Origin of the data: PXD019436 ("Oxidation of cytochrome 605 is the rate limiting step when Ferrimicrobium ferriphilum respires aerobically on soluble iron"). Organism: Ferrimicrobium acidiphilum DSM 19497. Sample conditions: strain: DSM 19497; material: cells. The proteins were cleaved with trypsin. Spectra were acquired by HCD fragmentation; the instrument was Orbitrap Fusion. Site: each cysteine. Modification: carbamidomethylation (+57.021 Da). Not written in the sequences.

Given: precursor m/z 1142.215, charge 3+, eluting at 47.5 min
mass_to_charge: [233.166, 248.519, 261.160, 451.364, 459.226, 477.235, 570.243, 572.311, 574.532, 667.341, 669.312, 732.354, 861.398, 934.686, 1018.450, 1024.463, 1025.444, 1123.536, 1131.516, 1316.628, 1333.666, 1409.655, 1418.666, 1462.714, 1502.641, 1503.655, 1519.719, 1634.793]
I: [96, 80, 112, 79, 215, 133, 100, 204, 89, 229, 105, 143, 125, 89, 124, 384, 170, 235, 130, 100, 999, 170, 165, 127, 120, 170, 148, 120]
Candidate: FLESIPDDEIVGYEIANGEPIVYELDQDNK
Certainty: 90%
Other contenders: none
Modifications: none
Theoretical neutral mass: 3423.6246 Da
Cleavages seen: 9 of 29
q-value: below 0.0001
From protein: 2,3-bisphosphoglycerate-dependent phosphoglycerate mutase (gpmA, A0A0D8FVC7)
Position in protein: 192-221
Observed mass: 3423.623 Da
Fragment ions: a2 at 233.166; b2 at 261.160; b4-H2O at 459.226; b4 at 477.235; int(PDDEI) at 570.243; b5-H2O at 572.311; y11²⁺ at 667.341; int(PDDEIV) at 669.312; y6 at 732.354; y7 at 861.398; y8 at 1024.463; y9 at 1123.536; y11-NH3 at 1316.628; y11 at 1333.666; y25-NH3²⁺ at 1409.655; y12 at 1462.714; y13 at 1519.719